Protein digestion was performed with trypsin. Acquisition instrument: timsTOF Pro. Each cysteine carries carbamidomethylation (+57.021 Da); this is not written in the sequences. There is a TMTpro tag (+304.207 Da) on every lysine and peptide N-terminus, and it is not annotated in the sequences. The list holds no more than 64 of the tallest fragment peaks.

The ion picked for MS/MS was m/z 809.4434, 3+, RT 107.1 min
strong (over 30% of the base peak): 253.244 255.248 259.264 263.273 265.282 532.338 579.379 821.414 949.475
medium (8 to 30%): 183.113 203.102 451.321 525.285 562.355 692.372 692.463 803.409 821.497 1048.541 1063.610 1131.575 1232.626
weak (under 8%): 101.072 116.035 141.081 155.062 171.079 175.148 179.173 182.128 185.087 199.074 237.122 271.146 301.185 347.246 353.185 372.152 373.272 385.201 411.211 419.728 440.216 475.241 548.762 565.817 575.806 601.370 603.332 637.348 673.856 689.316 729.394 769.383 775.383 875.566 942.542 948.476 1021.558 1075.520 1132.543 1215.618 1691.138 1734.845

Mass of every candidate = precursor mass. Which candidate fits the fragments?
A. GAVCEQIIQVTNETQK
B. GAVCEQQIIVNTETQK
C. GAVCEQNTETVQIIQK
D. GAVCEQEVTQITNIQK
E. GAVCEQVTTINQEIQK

Answer: E (GAVCEQVTTINQEIQK). Matched b and y ions: 6 for A, 6 for B, 8 for C, 8 for D and 11 for E.

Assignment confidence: 0.99
Annotation:
mz,ion
451.321,y1+
579.379,y2+
692.463,y3+
821.497,y4+
1063.610,y6+
532.338,b3+
692.372,b4+
821.414,b5+
949.475,b6+
1048.541,b7+
1734.845,b13+
562.355,y2-NH3+
803.409,b5-H2O+
1131.575,b8-H2O+
1232.626,b9-H2O+
372.152,internal NQE
101.072,immonium Q